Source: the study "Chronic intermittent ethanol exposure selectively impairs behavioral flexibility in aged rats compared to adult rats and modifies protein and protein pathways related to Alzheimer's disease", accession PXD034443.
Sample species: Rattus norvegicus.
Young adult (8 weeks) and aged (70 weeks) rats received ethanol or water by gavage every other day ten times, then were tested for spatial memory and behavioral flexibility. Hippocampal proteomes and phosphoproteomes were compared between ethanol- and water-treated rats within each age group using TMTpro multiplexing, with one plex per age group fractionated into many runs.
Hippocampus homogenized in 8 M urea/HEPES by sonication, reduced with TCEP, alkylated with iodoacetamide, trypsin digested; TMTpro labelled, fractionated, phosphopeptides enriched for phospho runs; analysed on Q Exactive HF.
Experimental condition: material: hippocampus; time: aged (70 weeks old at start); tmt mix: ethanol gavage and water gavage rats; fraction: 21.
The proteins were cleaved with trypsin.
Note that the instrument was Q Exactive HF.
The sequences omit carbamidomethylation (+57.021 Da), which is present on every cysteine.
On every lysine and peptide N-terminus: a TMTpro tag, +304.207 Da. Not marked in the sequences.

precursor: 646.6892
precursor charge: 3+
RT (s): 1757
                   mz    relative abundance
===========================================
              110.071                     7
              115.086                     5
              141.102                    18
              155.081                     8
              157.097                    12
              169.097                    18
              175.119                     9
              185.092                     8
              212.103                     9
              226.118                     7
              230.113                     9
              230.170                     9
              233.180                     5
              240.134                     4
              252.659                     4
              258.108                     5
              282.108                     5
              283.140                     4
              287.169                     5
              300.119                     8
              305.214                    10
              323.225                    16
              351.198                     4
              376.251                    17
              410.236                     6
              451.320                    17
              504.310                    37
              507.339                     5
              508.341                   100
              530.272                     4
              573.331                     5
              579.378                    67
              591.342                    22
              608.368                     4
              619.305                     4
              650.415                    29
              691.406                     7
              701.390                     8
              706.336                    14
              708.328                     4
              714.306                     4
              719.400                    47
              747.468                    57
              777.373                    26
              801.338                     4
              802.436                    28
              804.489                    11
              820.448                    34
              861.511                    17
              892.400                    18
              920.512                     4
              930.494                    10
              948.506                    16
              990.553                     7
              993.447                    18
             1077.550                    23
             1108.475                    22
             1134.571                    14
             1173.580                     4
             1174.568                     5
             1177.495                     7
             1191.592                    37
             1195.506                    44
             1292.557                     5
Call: AQSQTQEGGPAAGK
Certainty: 99%
Lower-ranked matches: none in contention
Modified residues: only the fixed ones
Formula: C69[13C]14H138N20[15N]4O28
Mass error: -0.3 ppm
Cleavages seen: 13 of 13
Source protein: Microtubule-associated protein 6 (Map6, Q63560)
Peak identities: 141.10 (PA-CO internal); 155.08 (GP internal); 169.10 (PA internal); 212.10 (GGP internal); 226.12 (GPA internal); 230.11 (QT internal); 240.13 (PAA internal); 258.11 (QE internal); 283.14 (GGPA internal); 305.21 (whole tag); 376.25 (b(1)); 451.32 (y(1)); 504.31 (b(2)); 508.34 (y(2)); 573.33 (b(3)-H2O); 579.38 (y(3)); 591.34 (b(3)); 650.42 (y(4)); 691.41 (a(4)); 701.39 (b(4)-H2O); 719.40 (b(4)); 747.47 (y(5)); 802.44 (b(5)-H2O); 804.49 (y(6)); 820.45 (b(5)); 861.51 (y(7)); 920.51 (a(6)); 930.49 (b(6)-H2O); 948.51 (b(6)); 990.55 (y(8)); 1077.55 (b(7)); 1134.57 (b(8)); 1173.58 (b(9)-H2O); 1174.57 (b(9)-NH3); 1191.59 (b(9))